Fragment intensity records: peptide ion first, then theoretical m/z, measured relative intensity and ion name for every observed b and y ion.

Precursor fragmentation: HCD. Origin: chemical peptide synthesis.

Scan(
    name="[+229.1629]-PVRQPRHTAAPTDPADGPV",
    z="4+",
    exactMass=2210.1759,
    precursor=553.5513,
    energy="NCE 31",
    data=[(215.139, 30, "y(2)"), (272.160, 9, "y(3)"), (387.187, 2, "y(4)"), (448.600, 3, "b(10)(3+)"), (514.634, 3, "b(12)(3+)"), (552.976, 100, "b(13)(3+)"), (585.327, 14, "b(14)(3+)"), (609.006, 19, "b(15)(3+)"), (647.348, 34, "b(16)(3+)"), (666.355, 49, "b(17)(3+)"), (672.397, 5, "b(10)(2+)"), (771.447, 2, "b(12)(2+)"), (828.960, 23, "b(13)(2+)")]
)

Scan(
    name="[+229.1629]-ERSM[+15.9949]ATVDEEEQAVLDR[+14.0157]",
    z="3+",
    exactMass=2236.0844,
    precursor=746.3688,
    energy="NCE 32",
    data=[(189.135, 82, "y(1)"), (258.161, 8, "b(2)(2+)"), (301.677, 3, "b(3)(2+)"), (304.162, 7, "y(2)"), (359.213, 4, "b(1)"), (375.194, 5, "b(4)(2+)"), (410.713, 4, "b(5)(2+)"), (417.246, 25, "y(3)"), (461.237, 13, "b(6)(2+)"), (510.771, 15, "b(7)(2+)"), (516.314, 23, "y(4)"), (568.284, 100, "b(8)(2+)"), (587.351, 42, "y(5)"), (632.806, 24, "b(9)(2+)"), (697.327, 32, "b(10)(2+)"), (715.410, 36, "y(6)"), (761.848, 35, "b(11)(2+)"), (820.418, 2, "b(5)"), (825.878, 27, "b(12)(2+)"), (844.452, 28, "y(7)"), (861.396, 32, "b(13)(2+)"), (861.896, 21, "y(15)(2+)"), (910.930, 11, "b(14)(2+)"), (939.947, 3, "y(16)(2+)"), (973.495, 16, "y(8)"), (1024.986, 26, "b(16)(2+)"), (1102.537, 40, "y(9)"), (1217.564, 19, "y(10)"), (1316.633, 7, "y(11)"), (1417.681, 3, "y(12)"), (1488.718, 3, "y(13)"), (1522.689, 3, "b(11)")]
)

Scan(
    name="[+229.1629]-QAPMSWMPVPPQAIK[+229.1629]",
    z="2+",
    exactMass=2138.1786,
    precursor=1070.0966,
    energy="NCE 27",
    data=[(358.229, 17, "b(1)"), (376.276, 30, "y(1)"), (429.266, 41, "b(2)"), (489.360, 8, "y(2)"), (560.397, 6, "y(3)"), (605.365, 1, "y(9)(2+)"), (657.359, 6, "b(4)"), (688.456, 2, "y(4)"), (744.391, 9, "b(5)"), (785.508, 6, "y(5)"), (855.967, 3, "y(13)(2+)"), (882.561, 100, "y(6)"), (891.486, 5, "y(14)(2+)"), (930.471, 18, "b(6)"), (1061.511, 57, "b(7)"), (1078.682, 45, "y(8)"), (1158.564, 2, "b(8)"), (1209.723, 10, "y(9)"), (1257.632, 42, "b(9)"), (1395.802, 2, "y(10)"), (1482.834, 2, "y(11)"), (1710.927, 5, "y(13)"), (1781.964, 2, "y(14)")]
)

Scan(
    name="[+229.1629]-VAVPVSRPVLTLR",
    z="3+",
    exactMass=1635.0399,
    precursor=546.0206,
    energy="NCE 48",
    data=[(175.119, 62, "y(1)"), (288.203, 5, "y(2)"), (329.239, 34, "b(1)"), (389.251, 5, "y(3)"), (400.276, 92, "b(2)"), (469.803, 5, "b(7)(2+)"), (499.344, 100, "b(3)"), (502.335, 11, "y(4)"), (518.329, 2, "b(8)(2+)"), (567.863, 5, "b(9)(2+)"), (569.359, 7, "y(10)(2+)"), (596.397, 2, "b(4)"), (601.403, 6, "y(5)"), (618.893, 1, "y(11)(2+)"), (624.406, 3, "b(10)(2+)"), (654.411, 5, "y(12)(2+)"), (674.929, 1, "b(11)(2+)"), (695.465, 6, "b(5)"), (698.456, 32, "y(6)"), (782.497, 2, "b(6)"), (1137.710, 2, "y(10)")]
)

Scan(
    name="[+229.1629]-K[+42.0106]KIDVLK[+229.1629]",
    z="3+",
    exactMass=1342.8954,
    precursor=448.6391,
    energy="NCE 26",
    data=[(245.184, 2, "y(2)(2+)"), (264.689, 23, "b(2)(2+)"), (294.718, 6, "y(3)(2+)"), (321.231, 34, "b(3)(2+)"), (376.276, 70, "y(1)"), (378.744, 98, "b(4)(2+)"), (428.279, 37, "b(5)(2+)"), (484.821, 5, "b(6)(2+)"), (489.360, 100, "y(2)"), (528.371, 40, "b(2)"), (588.428, 40, "y(3)"), (641.455, 9, "b(3)"), (703.455, 44, "y(4)"), (756.482, 13, "b(4)"), (816.539, 6, "y(5)"), (855.550, 3, "b(5)")]
)

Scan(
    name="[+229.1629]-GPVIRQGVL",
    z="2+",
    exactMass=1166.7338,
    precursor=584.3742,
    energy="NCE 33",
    data=[(132.102, 14, "y(1)"), (231.170, 21, "y(2)"), (287.192, 85, "b(1)"), (288.192, 11, "y(3)"), (376.753, 89, "b(5)(2+)"), (384.244, 3, "b(2)"), (416.250, 6, "y(4)"), (440.782, 19, "b(6)(2+)"), (441.282, 11, "y(8)(2+)"), (469.293, 29, "b(7)(2+)"), (483.313, 62, "b(3)"), (518.827, 100, "b(8)(2+)"), (572.352, 13, "y(5)"), (596.397, 77, "b(4)"), (685.436, 11, "y(6)"), (752.498, 8, "b(5)"), (784.504, 3, "y(7)"), (881.557, 43, "y(8)")]
)

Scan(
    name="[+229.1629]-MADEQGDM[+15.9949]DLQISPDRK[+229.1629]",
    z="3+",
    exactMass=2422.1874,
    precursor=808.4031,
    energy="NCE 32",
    data=[(266.692, 80, "y(2)(2+)"), (361.211, 20, "b(1)"), (372.732, 10, "y(4)(2+)"), (376.276, 10, "y(1)"), (432.248, 10, "b(2)"), (547.275, 50, "b(3)"), (593.361, 100, "y(8)(2+)"), (676.317, 10, "b(4)"), (724.392, 20, "y(10)(2+)"), (804.376, 20, "b(5)"), (831.489, 10, "y(5)"), (938.967, 10, "y(14)(2+)"), (976.424, 30, "b(7)"), (1238.487, 10, "b(9)")]
)

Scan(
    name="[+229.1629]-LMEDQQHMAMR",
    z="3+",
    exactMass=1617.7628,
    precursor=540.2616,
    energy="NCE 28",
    data=[(175.119, 21, "y(1)"), (306.159, 9, "y(2)"), (323.152, 63, "y(5)(2+)"), (343.254, 14, "b(1)"), (377.197, 45, "y(3)"), (387.181, 7, "y(6)(2+)"), (451.210, 18, "y(7)(2+)"), (474.295, 29, "b(2)"), (508.237, 98, "y(4)"), (508.724, 16, "y(8)(2+)"), (556.274, 50, "b(7)(2+)"), (573.245, 3, "y(9)(2+)"), (603.337, 45, "b(3)"), (621.794, 18, "b(8)(2+)"), (638.765, 7, "y(10)(2+)"), (645.296, 100, "y(5)"), (657.313, 28, "b(9)(2+)"), (718.364, 93, "b(4)"), (722.833, 6, "b(10)(2+)"), (773.355, 25, "y(6)"), (846.423, 36, "b(5)"), (974.481, 46, "b(6)")]
)

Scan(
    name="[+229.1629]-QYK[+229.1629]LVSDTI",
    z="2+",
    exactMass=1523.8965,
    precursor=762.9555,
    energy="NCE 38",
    data=[(132.102, 1, "y(1)"), (233.150, 4, "y(2)"), (358.229, 17, "b(1)"), (496.321, 41, "b(4)(2+)"), (521.292, 7, "b(2)"), (545.855, 35, "b(5)(2+)"), (589.371, 14, "b(6)(2+)"), (646.884, 100, "b(7)(2+)"), (697.408, 12, "b(8)(2+)"), (878.550, 4, "b(3)"), (991.634, 3, "b(4)"), (1004.619, 4, "y(7)"), (1167.682, 6, "y(8)"), (1292.761, 2, "b(7)")]
)